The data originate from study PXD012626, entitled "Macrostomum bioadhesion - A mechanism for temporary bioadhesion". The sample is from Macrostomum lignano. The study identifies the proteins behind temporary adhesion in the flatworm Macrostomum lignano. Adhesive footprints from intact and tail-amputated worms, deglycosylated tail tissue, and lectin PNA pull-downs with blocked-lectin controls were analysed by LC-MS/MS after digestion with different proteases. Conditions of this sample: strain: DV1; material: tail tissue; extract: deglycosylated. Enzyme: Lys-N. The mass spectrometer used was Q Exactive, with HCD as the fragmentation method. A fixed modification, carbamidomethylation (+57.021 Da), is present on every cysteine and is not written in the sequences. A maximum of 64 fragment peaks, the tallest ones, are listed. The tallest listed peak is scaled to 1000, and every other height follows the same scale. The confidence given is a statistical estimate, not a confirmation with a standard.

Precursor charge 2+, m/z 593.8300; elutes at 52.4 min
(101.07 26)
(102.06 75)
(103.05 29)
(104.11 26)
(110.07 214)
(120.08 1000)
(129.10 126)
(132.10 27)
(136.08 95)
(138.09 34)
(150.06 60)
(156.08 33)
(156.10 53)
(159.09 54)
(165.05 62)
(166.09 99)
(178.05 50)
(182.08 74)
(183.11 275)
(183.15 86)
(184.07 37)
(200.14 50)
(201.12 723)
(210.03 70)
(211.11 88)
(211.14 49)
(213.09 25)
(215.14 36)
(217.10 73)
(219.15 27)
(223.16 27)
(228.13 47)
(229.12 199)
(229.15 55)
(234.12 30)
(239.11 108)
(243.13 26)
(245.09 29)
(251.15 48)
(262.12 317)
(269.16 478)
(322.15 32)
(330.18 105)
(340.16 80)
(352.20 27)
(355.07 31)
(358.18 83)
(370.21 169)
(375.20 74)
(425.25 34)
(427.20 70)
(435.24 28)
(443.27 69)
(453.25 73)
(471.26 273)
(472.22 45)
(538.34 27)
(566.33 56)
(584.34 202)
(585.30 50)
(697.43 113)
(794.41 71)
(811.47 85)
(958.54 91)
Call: EVFNLLTTHI, firm, 99%
Modifications: none; Calculated monoisotopic mass: 1185.6394 Da; Bonds covered: 8 of 9; Neutral mass: 1185.645 Da; Residues the ladder does not order: E1-V2
Labelled peaks: 132.10 is y1 +I | 269.16 is y2 +H | 370.21 is y3 +T | 471.26 is y4 +T | 584.34 is y5 +L | 697.43 is y6 +L | 811.47 is y7 +N | 958.54 is y8 +F | 229.12 is b2 +EV | 251.15 is y2-H2O | 352.20 is y3-H2O | 453.25 is y4-H2O | 566.33 is y5-H2O | 211.11 is b2-H2O | 358.18 is b3-H2O | 472.22 is b4-H2O | 102.06 is a1 | 201.12 is a2 | 200.14 is int(NL-CO) | 215.14 is int(LT) | 228.13 is int(NL) | 234.12 is int(FN-CO) | 239.11 is int(TH) | 262.12 is int(FN) | 322.15 is int(TTH-H2O) | 340.16 is int(TTH) | 375.20 is int(FNL) | 110.07 is imm. H | 120.08 is imm. F